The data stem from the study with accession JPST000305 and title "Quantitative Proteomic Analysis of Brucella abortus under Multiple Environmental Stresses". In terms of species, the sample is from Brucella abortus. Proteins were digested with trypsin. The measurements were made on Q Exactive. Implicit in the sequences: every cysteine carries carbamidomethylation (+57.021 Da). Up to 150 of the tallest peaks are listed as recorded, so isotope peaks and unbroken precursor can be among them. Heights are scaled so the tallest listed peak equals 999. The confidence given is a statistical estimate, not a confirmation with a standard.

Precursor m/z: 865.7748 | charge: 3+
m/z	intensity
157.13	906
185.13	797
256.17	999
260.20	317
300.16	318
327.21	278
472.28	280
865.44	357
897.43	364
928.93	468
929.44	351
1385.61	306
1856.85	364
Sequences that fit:
  AIALADLAPDLCFIVDHCGAPDIK 90%
Mods: only the fixed ones; Formula: C115H183N29O35S2; Monoisotopic mass: 2594.2873 Da; Matched intensity: 79%; Bond coverage: 6 of 23; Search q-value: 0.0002; Protein match: Amidohydrolase-related domain-containing protein (BruAb1_0228, Q57FE9); Residues: 150-173; Taxon: Brucella abortus; Residues whose order the peaks leave open: A1-I2, L4-A8, P9-D16, H17-A20, P21-D22, I23-K24
Ions assigned:
y2 260.20
y4 472.28
y8 897.43
y16 1856.85
y16^2 928.93
b2 185.13
b3 256.17
a2 157.13
int LAD 300.16